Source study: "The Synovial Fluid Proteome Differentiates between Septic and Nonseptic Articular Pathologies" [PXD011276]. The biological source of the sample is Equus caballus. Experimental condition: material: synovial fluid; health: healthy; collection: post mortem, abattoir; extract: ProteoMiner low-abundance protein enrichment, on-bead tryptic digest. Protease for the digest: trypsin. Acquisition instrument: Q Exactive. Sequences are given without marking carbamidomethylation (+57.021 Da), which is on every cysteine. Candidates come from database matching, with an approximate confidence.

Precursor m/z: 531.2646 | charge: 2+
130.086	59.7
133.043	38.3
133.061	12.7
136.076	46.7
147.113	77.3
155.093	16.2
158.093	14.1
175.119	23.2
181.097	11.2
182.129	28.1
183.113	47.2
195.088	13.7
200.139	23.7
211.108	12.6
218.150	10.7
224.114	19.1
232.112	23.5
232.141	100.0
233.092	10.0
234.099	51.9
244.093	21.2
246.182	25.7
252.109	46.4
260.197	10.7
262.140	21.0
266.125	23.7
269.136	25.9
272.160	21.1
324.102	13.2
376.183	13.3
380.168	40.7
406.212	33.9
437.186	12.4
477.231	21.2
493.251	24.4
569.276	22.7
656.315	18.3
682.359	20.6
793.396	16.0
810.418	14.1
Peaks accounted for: 147.113 -> y1, 246.182 -> y2, 406.212 -> y3, 569.276 -> y4, 682.359 -> y5, 810.418 -> y6, 252.109 -> b3, 380.168 -> b4, 493.251 -> b5, 656.315 -> b6, 130.086 -> y1-NH3, 793.396 -> y6-NH3, 234.099 -> b3-H2O, 224.114 -> a3, 195.088 -> internal GH, 266.125 -> internal HQ, 324.102 -> internal YC, 437.186 -> internal LYC, 133.043 -> imm C(cam), 136.076 -> imm Y
Putative peptide: GGHQLYCVK 99%
Mods: only the fixed ones | Molecular formula: C46H72N14O13S | Error: +2.1 ppm | Share of listed intensity explained: 57% | Bonds covered: 6 of 8 | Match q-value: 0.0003 | Taxon: Equus caballus | Residues the ladder does not order: G1-H3